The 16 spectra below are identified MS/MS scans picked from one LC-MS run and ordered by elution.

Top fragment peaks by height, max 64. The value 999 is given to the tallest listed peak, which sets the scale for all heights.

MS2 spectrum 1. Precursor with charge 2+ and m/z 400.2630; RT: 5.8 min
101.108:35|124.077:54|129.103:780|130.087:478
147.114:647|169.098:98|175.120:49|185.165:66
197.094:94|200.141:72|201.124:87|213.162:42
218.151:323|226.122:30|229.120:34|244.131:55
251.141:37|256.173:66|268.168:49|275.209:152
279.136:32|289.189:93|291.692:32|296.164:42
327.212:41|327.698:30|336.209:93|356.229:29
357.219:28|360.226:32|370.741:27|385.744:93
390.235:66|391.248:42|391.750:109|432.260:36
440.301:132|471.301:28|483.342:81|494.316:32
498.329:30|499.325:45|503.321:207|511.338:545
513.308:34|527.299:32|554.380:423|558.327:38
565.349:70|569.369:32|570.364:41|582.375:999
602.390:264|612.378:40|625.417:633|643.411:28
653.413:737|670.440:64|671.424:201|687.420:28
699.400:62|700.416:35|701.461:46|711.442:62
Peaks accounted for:
147.114  y1 +K
218.151  y2 +A
289.189  y3 +A
360.226  y4 +A
643.411  y7 +VAL
327.212  b3 +RVA
440.301  b4 +L
511.338  b5 +A
256.173  b5^2
582.375  b6 +A
291.692  b6^2
653.413  b7 +A
129.103  y1-18
130.087  y1-17
200.141  y2-18
201.124  y2-17
494.316  b5-17
565.349  b6-17
483.342  a5
554.380  a6
625.417  a7
391.750  p-17^2
101.108  immonium K
Top candidate: RVALAAAK
Confidence: high, 99%
Next best: -
Modified residues: none
Observed mass: 798.511 Da

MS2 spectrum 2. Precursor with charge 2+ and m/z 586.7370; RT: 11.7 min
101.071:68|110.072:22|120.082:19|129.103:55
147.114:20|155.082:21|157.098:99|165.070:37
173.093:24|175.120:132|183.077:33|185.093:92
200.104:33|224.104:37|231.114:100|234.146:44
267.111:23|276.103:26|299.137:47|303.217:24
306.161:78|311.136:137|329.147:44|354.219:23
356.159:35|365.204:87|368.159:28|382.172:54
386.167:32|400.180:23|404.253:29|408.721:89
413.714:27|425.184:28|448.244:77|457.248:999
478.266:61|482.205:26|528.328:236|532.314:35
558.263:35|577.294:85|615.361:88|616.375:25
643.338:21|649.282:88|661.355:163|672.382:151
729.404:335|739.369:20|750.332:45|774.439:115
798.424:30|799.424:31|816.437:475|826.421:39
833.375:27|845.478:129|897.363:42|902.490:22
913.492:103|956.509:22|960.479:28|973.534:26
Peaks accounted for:
175.120  y1 +R
306.161  y2 +M
649.282  y5 +PMD
750.332  y6 +T
897.363  y7 +M[Oxidation]
276.103  b2 +M[Oxidation]Q
101.071  immonium Q
Top candidate: M[Oxidation]QM[Oxidation]TPMDMR
Confidence: fairly high, 90%
Next best: -
Modified residues: oxidation on M1 and oxidation on M3
Observed mass: 1171.459 Da
Looks chimeric with: EAQAIEQAVSK/2 at m/z 587.31, with y1 147.114, y2 234.146, b3 329.147, y4 404.253, y5 532.314, y6 661.355, y7 774.439, y8 845.478, y9 973.534

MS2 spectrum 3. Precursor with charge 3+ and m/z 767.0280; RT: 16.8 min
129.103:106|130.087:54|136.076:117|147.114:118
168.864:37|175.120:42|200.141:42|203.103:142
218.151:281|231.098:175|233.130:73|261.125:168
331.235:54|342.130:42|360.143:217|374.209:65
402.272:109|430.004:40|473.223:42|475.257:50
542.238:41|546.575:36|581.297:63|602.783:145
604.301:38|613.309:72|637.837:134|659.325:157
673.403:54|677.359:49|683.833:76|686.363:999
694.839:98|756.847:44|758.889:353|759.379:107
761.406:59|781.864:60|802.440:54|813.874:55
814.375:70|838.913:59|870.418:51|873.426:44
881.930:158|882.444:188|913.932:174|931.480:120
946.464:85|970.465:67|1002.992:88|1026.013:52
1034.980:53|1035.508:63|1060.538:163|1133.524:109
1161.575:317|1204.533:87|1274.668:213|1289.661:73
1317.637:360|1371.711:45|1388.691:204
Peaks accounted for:
175.120  y1 +R
946.464  y8
756.847  y13^2
813.874  y14^2 +N
870.418  y15^2 +L
913.932  y16^2 +S
970.465  y17^2 +L
1034.980  y18^2 +E
231.098  b2 +TE
360.143  b3 +E
473.223  b4 +L
881.930  y16-64^2
1002.992  y18-64^2
342.130  b3-18
542.238  b5-18
203.103  a2
814.375  y14^2 M+1
Top candidate: TEELSLNM[Oxidation]GPQHPSM[Oxidation]HGVFR
Confidence: fairly high, 90%
Next best: -
Modified residues: oxidation on M8 and oxidation on M15
Observed mass: 2298.062 Da
Looks chimeric with: YPLTEEERDAIAK/2 at m/z 767.89, with y1 147.114, y2 218.151, b2 261.125, y3 331.235, b3 374.209, y4 402.272, b4 475.257, b5 604.301, y6 673.403, y7 802.440, y9 1060.538, y10 1161.575, y11 1274.668, b11 1317.637, y12 1371.711

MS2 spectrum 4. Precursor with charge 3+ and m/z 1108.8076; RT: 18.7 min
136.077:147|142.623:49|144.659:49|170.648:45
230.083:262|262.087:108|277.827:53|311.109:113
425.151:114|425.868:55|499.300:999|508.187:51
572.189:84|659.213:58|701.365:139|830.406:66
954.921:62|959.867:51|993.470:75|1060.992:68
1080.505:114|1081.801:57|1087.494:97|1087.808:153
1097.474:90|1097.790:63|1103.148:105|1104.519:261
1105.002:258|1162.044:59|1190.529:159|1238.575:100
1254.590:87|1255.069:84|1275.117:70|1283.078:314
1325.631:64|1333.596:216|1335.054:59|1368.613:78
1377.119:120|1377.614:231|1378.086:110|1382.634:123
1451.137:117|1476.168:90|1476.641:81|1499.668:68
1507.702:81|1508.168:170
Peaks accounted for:
499.300  y4
701.365  y6 +SD
830.406  y7 +E
993.470  y8 +Y
1080.505  y9 +S
1238.575  y11 +GT
1325.631  y12 +S
1382.634  y13 +G
1060.992  y19^2
1104.519  y20^2 +S
1162.044  y21^2 +D
1190.529  y22^2 +G
1254.590  y23^2 +Q
1283.078  y24^2 +G
1333.596  y25^2 +T
1377.119  y26^2 +S
311.109  b2 +YM[Oxidation]
425.151  b3 +N
572.189  b4 +M[Oxidation]
659.213  b5 +S
1368.613  y26-17^2
508.187  b4-64
1103.148  p-17^3
262.087  int. M[Oxidation]N
136.077  immonium Y
1377.614  y26^2 M+1
Top candidate: YM[Oxidation]NM[Oxidation]STGQGDSRGPWNQGSGTSYESDPNLR
Confidence: high, 99%
Next best: -
Modified residues: oxidation on M2 and oxidation on M4
Observed mass: 3323.401 Da

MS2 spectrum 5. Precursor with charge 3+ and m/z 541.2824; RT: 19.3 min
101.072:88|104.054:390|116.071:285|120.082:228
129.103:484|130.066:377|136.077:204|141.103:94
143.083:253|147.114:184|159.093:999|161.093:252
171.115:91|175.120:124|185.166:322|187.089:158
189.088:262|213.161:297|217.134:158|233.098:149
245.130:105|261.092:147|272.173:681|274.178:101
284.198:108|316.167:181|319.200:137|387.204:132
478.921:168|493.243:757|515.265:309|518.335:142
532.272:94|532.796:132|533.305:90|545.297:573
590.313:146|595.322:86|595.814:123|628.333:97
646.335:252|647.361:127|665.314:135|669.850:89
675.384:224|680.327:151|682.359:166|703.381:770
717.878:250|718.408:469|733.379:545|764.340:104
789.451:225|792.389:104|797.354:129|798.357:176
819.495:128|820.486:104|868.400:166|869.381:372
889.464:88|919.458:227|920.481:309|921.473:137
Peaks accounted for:
147.114  y1 +K
319.200  y3 +TA
545.297  y5 +PE
733.379  y7 +ST
919.458  y8 +W
493.243  b5
703.381  b7 +PI
889.464  b8 +W
129.103  y1-18
628.333  y6-18
675.384  a7
387.204  int. IWS
682.359  int. PIWSTP
136.077  immonium Y
159.093  immonium W
Top candidate: KGYSGPIWSTPETAK
Confidence: high, 99%
Next best: -
Modified residues: none
Observed mass: 1620.825 Da

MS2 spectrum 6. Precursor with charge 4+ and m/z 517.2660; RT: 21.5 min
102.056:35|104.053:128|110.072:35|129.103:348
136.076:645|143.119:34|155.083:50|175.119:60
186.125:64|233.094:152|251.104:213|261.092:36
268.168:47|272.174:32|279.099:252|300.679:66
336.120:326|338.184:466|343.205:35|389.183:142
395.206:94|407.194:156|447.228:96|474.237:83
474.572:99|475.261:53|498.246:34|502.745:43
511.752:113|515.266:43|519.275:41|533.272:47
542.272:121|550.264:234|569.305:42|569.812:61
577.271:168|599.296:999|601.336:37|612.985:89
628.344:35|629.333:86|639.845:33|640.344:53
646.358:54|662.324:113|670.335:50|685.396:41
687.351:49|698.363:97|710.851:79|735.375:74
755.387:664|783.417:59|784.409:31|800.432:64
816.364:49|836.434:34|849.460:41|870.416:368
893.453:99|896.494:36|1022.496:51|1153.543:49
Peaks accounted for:
175.119  y1 +R
338.184  y2 +Y
550.264  y4 +PD
735.375  y6 +GK
836.434  y7 +T
893.453  y8 +G
447.228  y8^2
1022.496  y9 +E
511.752  y9^2
1153.543  y10 +M
577.271  y10^2
662.324  y12^2 +GI
710.851  y13^2 +P
474.237  y13^3
533.272  b4
646.358  b5 +I
800.432  b7 +PG
502.745  y9-18^2
515.266  b4-18
628.344  b5-18
629.333  b5-17
896.494  b8-17
268.168  int. IPG
102.056  immonium E
104.053  immonium M
136.076  immonium Y
474.572  y13^3 M+1
Top candidate: QFKEIPGIMEGTGKPDYR
Confidence: high, 99%
Next best: -
Modified residues: none
Observed mass: 2065.035 Da
Looks chimeric with: YDGVGFGYR/2 at m/z 517.24, with b2 279.099, b3 336.120, y3 395.206, y4 542.272, y5 599.296, y6 698.363, y7 755.387, y8 870.416

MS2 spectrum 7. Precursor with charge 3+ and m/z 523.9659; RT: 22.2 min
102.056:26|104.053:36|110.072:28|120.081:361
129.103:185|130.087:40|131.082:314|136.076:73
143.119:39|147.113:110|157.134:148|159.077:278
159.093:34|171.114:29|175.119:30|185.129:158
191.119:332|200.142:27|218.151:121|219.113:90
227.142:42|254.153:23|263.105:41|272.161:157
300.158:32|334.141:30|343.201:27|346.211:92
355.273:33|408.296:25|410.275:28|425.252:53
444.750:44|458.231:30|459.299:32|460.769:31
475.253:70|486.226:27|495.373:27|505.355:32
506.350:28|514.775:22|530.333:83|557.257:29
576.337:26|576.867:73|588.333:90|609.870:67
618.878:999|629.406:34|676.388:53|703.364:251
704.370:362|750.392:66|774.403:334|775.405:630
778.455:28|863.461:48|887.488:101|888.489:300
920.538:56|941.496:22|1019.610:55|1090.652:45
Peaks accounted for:
147.113  y1 +K
218.151  y2 +A
459.299  y5 +AAV
530.333  y6 +A
629.406  y7 +V
618.878  y13^2
676.388  y14^2 +D
219.113  b2 +AF
334.141  b3 +D
941.496  b9
129.103  y1-18
130.087  y1-17
200.142  y2-18
609.870  y13-18^2
191.119  a2
254.153  int. VGP
120.081  immonium F
Top candidate: AFDPRVGPTVAAAVAK
Confidence: fairly high, 90%
Next best: -
Modified residues: none
Observed mass: 1568.876 Da
Looks chimeric with: SALADLEGAAK/2 at m/z 523.28, with b2 159.077, b3 272.161, b4 343.201, y4 346.211, y5 475.253, y7 703.364, y8 774.403, y9 887.488

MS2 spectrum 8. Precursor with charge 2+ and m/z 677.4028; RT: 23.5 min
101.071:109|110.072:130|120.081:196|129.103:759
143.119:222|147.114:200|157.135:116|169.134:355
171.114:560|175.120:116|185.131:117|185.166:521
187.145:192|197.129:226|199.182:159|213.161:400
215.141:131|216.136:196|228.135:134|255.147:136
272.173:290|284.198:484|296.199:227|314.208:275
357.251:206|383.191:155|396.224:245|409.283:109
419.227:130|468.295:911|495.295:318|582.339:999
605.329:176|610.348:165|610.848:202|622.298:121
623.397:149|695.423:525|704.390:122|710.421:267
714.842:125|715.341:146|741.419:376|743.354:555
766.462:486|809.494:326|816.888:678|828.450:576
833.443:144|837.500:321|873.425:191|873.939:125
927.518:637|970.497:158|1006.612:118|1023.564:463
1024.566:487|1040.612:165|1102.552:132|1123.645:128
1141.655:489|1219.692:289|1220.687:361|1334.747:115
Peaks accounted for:
147.114  y1 +K
357.251  y3 +PI
741.419  y7
828.450  y8 +S
927.518  y9 +V
1040.612  y10 +I
1141.655  y11 +T
213.161  b2 +IV
314.208  b3 +T
129.103  y1-18
1123.645  y11-18
296.199  b3-18
409.283  b4-18
185.166  a2
Top candidate: IVTIVSPESAPIK
Confidence: high, 99%
Next best: -
Modified residues: none
Observed mass: 1352.791 Da
Looks chimeric with: VSKPGLQVPVGEAAINPVPR/3 at m/z 676.73, with y1 175.120, y2 272.173, y4 468.295, y5 582.339, y6 695.423, b7 710.421, y7 766.462, b8 809.494, y8 837.500, y10 1023.564, y12 1219.692

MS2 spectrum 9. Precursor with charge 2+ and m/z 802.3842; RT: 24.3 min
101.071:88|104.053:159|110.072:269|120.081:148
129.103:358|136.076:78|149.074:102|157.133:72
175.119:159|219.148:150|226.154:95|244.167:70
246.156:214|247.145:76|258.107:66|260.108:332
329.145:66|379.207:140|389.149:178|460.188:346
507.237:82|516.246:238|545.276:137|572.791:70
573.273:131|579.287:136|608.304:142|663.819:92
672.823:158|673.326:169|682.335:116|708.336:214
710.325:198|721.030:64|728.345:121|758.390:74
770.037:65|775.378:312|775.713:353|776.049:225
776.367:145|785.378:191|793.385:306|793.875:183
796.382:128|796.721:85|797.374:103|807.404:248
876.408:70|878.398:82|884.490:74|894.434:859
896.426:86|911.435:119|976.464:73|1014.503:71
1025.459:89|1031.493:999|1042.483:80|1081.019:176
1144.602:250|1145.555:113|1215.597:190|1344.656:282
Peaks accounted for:
175.119  y1 +R
379.207  y3 +FG
579.287  y5 +AE
708.336  y6 +E
807.404  y7 +V
894.434  y8 +S
1031.493  y9 +H
516.246  y9^2
572.791  y10^2 +L
1215.597  y11 +A
608.304  y11^2
1344.656  y12 +E
672.823  y12^2
260.108  b2 +MQ
389.149  b3 +E
460.188  b4 +A
573.273  b5 +L
710.325  b6 +H
797.374  b7 +S
896.426  b8 +V
1025.459  b9 +E
876.408  y8-18
507.237  y9-18^2
663.819  y12-18^2
728.345  y13-17^2
545.276  a5
682.335  a6
793.385  p-18^2
793.875  p-17^2
258.107  int. QE
329.145  int. QEA
101.071  immonium Q
104.053  immonium M
110.072  immonium H
120.081  immonium F
673.326  y12^2 M+1
Top candidate: MQEALHSVEAEFGR
Confidence: high, 99%
Next best: -
Modified residues: none
Observed mass: 1602.754 Da

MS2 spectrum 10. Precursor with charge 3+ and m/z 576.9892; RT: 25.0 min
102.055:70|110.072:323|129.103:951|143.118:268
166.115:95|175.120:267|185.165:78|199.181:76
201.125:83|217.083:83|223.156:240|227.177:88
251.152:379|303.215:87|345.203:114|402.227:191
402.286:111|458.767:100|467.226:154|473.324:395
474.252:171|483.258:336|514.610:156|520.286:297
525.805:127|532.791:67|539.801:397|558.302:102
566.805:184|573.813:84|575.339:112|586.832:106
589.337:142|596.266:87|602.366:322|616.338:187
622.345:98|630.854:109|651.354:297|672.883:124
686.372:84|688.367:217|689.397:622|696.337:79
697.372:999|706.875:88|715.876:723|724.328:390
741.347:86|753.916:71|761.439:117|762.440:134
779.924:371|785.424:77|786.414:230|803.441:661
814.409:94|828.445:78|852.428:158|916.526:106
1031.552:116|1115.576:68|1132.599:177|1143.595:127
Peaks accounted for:
175.120  y1 +R
166.115  y2^2 +R
586.832  y9^2
651.354  y10^2 +E
715.876  y11^2 +E
779.924  y12^2 +K
520.286  y12^3
706.875  y11-18^2
143.118  a2
102.055  immonium E
Top candidate: GLKEEQVWVSLERR
Confidence: fairly high, 90%
Next best: -
Modified residues: none
Observed mass: 1727.946 Da

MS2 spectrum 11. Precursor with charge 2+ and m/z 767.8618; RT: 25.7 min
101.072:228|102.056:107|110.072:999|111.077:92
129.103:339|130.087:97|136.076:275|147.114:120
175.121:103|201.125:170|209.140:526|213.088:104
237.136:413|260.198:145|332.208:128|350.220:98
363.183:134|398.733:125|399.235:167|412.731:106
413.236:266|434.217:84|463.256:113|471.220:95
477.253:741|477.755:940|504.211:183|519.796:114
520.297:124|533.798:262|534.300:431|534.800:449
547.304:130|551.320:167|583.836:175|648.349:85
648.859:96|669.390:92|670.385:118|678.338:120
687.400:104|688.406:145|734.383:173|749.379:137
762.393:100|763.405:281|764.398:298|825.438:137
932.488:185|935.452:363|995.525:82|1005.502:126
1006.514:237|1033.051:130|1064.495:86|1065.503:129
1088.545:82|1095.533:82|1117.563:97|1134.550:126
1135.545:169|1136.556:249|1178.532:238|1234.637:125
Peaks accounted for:
175.121  y1 +R
363.183  y3 +GM
434.217  y4 +A
547.304  y5 +L
678.338  y6 +M
749.379  y7 +A
935.452  y9 +GE
1064.495  y10 +E
1178.532  y11 +N
471.220  b4
102.056  a1
201.125  a2
101.072  immonium Q
Top candidate: EVQNEGEAMLAGMR
Confidence: fairly high, 90%
Next best: -
Modified residues: none
Observed mass: 1533.709 Da
Looks chimeric with: HVLHTVHELVEGNAPDYQIK/3 at m/z 767.07, with y1 147.114, b2 237.136, y2 260.198, b3 350.220, y4 551.320, b6 687.400, y6 763.405, y9 1005.502, y10 1134.550

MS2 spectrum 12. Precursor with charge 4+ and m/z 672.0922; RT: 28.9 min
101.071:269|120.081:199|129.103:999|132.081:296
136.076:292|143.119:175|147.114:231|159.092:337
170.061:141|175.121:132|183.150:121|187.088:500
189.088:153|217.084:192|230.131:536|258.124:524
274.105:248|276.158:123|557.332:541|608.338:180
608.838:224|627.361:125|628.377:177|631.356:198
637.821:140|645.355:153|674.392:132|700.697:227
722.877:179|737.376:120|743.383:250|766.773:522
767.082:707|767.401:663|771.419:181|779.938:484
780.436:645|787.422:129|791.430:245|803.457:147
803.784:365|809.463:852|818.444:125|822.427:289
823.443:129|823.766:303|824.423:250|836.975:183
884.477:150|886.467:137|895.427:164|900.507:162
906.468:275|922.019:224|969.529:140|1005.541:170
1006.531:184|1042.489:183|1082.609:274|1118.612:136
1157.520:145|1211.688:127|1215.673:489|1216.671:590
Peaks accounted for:
175.121  y1 +R
637.821  y13^2
722.877  y15^2 +GL
822.427  y17^2 +AQ
886.467  y18^2 +K
700.697  y22^3
743.383  y23^3 +Q
823.766  y26^3 +GLA
217.084  b2 +SE
274.105  b3 +G
189.088  a2
101.071  immonium Q
Top candidate: SEGLAQADAAKAQGLAAAEAERAAGMAR
Confidence: fairly high, 90%
Next best: -
Modified residues: none
Observed mass: 2684.340 Da

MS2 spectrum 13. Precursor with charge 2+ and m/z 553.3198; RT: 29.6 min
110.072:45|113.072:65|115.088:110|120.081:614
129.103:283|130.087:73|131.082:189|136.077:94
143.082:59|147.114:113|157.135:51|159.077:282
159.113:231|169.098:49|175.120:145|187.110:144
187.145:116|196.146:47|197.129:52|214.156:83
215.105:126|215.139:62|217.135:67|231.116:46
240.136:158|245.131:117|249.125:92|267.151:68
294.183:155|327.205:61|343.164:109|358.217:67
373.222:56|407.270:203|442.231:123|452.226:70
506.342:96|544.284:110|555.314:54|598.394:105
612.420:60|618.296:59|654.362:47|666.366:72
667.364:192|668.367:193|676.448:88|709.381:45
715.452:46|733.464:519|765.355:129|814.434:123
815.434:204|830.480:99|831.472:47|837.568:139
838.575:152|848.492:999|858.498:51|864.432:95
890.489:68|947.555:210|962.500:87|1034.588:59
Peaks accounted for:
147.114  y1 +K
294.183  y2 +F
407.270  y3 +L
506.342  y4 +V
676.448  y6 +GL
733.464  y7 +G
848.492  y8 +D
947.555  y9 +V
1034.588  y10 +S
159.077  b2 +AS
129.103  y1-18
130.087  y1-17
830.480  y8-18
831.472  y8-17
240.136  b3-18
131.082  a2
159.113  int. SV-28
169.098  int. SV-18
187.110  int. SV
215.105  int. VD
327.205  int. GGLV
343.164  int. DGGL
120.081  immonium F
Top candidate: ASVDGGLVLFK
Confidence: high, 99%
Next best: -
Modified residues: none
Observed mass: 1104.625 Da

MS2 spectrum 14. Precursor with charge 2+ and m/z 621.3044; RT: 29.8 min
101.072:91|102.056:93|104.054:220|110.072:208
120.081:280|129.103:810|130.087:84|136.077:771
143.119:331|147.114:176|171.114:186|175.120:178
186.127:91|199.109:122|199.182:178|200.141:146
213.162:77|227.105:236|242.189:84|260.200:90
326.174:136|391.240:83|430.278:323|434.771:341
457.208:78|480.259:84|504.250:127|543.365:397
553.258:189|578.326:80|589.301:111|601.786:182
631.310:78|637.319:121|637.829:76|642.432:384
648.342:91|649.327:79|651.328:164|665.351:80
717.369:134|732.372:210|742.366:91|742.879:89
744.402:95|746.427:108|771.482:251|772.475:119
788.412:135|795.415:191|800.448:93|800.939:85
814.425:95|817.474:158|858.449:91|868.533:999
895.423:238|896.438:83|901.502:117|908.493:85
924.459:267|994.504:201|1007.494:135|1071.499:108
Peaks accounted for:
147.114  y1 +K
260.200  y2 +L
391.240  y3 +M
648.342  y5 +QE
795.415  y6 +F
924.459  y7 +E
1071.499  y8 +M[Oxidation]
171.114  b2 +GL
129.103  y1-18
130.087  y1-17
242.189  y2-18
631.310  y5-17
1007.494  y8-64
143.119  a2
589.301  p-64^2
101.072  immonium Q
102.056  immonium E
104.054  immonium M
120.081  immonium F
Top candidate: GLM[Oxidation]EFQEMLK
Confidence: high, 99%
Next best: -
Modified residues: oxidation on M3
Observed mass: 1240.594 Da
Looks chimeric with: FKNNEVYVPEVLIAAR/3 at m/z 621.35, with y1 175.120, y4 430.278, y5 543.365, y6 642.432, b6 732.372, y7 771.482, y8 868.533, b8 994.504

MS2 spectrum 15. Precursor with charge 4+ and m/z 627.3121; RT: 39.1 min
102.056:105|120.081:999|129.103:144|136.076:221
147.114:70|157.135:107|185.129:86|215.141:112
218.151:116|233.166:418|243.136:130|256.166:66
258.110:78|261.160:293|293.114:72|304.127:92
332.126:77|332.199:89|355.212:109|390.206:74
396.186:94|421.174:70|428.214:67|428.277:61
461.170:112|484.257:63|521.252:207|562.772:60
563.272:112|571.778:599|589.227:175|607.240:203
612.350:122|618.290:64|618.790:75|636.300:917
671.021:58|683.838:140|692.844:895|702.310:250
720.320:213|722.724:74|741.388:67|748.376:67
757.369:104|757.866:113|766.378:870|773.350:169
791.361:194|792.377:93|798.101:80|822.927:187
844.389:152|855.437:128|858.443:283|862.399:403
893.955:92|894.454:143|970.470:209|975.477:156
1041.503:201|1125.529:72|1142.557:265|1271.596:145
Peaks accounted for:
147.114  y1 +K
218.151  y2 +A
355.212  y3 +H
484.257  y4 +E
612.350  y5 +K
741.388  y6 +E
855.437  y7 +N
970.470  y8 +D
1041.503  y9 +A
521.252  y9^2
1142.557  y10 +T
571.778  y10^2
1271.596  y11 +E
636.300  y11^2
692.844  y12^2 +L
766.378  y13^2 +F
822.927  y14^2 +L
858.443  y15^2 +A
893.955  y16^2 +A
607.240  b5
720.320  b6 +L
791.361  b7 +A
862.399  b8 +A
975.477  b9 +L
129.103  y1-18
1125.529  y10-17
562.772  y10-18^2
563.272  y10-17^2
683.838  y12-18^2
757.369  y13-18^2
757.866  y13-17^2
332.126  b3-18
461.170  b4-18
589.227  b5-18
702.310  b6-18
773.350  b7-18
844.389  b8-18
102.056  a1
157.135  int. LA-28
185.129  int. LA
215.141  int. LE-28
233.166  int. LF-28
243.136  int. LE
256.166  int. LAA
258.110  int. EQ
261.160  int. LF
293.114  int. YE
332.199  int. ALF
390.206  int. FLE
421.174  int. YEQ
120.081  immonium F
136.076  immonium Y
894.454  y16^2 M+1
Top candidate: EGYEQLAALFLETADNEKEHAK
Confidence: high, 99%
Next best: -
Modified residues: none
Observed mass: 2505.219 Da

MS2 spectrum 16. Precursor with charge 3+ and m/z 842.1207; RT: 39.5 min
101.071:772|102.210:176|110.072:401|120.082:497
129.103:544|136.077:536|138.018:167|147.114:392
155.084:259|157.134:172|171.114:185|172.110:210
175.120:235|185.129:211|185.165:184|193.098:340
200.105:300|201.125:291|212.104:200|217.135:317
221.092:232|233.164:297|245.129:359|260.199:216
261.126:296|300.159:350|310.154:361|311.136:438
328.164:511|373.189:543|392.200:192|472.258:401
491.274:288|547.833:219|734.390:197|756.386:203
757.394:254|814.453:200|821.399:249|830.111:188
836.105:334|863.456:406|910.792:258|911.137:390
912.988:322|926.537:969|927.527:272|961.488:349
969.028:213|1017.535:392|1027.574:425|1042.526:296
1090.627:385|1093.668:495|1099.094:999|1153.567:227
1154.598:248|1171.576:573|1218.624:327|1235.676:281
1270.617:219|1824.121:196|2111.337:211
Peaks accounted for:
147.114  y1 +K
260.199  y2 +L
926.537  y9
1027.574  y10 +T
1235.676  y12 +AH
757.394  y14^2 +DY
863.456  y16^2 +IV
912.988  y17^2 +V
1099.094  y20^2 +PFQ
200.105  b2 +QA
328.164  b3 +Q
129.103  y1-18
1154.598  y21-17^2
310.154  b3-18
311.136  b3-17
101.071  a1
172.110  a2
836.105  p-18^3
157.134  int. LA-28
171.114  int. GL
185.129  int. LA
217.135  int. PF-28
245.129  int. PF
373.189  int. QPF
472.258  int. PFQV
110.072  immonium H
120.082  immonium F
136.077  immonium Y
Top candidate: QAQPFQVIVDYAHTPDGLANVLK
Confidence: fairly high, 90%
Next best: -
Modified residues: none
Observed mass: 2523.340 Da

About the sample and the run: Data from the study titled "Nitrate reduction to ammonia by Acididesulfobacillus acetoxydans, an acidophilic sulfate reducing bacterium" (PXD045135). The sample was obtained from Acididesulfobacillus acetoxydans. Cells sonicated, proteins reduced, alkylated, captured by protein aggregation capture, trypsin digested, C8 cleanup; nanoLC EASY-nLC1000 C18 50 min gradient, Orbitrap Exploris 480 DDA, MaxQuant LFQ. Conditions of this sample: strain: DSM 29876; material: cells; medium: anoxic basal medium with glycerol and yeast extract; time: mid-exponential phase; treatment: nitrate as electron acceptor (20 mM nitrate). The protein sample was treated with trypsin for digestion. MS instrument: Orbitrap Exploris 480 | fragmentation: HCD.